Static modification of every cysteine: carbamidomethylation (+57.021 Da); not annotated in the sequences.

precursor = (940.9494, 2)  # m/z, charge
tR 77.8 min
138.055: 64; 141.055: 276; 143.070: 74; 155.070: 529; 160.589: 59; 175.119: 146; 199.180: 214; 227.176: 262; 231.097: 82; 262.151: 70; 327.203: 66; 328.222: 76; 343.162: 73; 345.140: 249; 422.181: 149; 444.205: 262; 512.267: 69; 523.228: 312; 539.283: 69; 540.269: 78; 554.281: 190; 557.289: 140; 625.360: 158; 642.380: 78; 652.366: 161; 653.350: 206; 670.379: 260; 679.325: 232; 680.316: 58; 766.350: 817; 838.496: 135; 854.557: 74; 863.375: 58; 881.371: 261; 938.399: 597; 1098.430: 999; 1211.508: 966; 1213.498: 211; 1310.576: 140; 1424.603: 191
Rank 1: ILTENVICGN(deam)SGVTCSR (confidence 99%)
Mods: deamidation on N10; Molecular formula: C75H129N23O29S2; Theoretical neutral mass: 1879.8768 Da; Mass error: +4.0 ppm; Cleavages seen: 14 of 16; Neutral mass: 1879.884 Da; Residues whose order the peaks leave open: G12-V13
Peak labels: 1098.43 is y10+ | 1211.51 is y11+ | 766.35 is y7+ | 938.40 is y9+ | 523.23 is y4+ | 227.18 is b2+ | 444.21 is int. TENV | 881.37 is y8+ | 670.38 is b6+ | 345.14 is int. TEN | 679.33 is y6+ | 199.18 is a2+ | 653.35 is b6-NH3+ | 1424.60 is y13+ | 554.28 is b5-NH3+ | 652.37 is b6-H2O+ | 422.18 is y3+ | 175.12 is y1+ | 1310.58 is y12+ | 231.10 is int. TE | 642.38 is a6+ | 328.22 is b3+ | 343.16 is int. ENV | 262.15 is y2+ | 327.20 is int. NVI | 863.38 is y8-H2O+

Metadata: Species of origin: Homo sapiens. Sample conditions: material: ejaculated spermatozoa. The sample was digested using trypsin. Acquired with HCD fragmentation.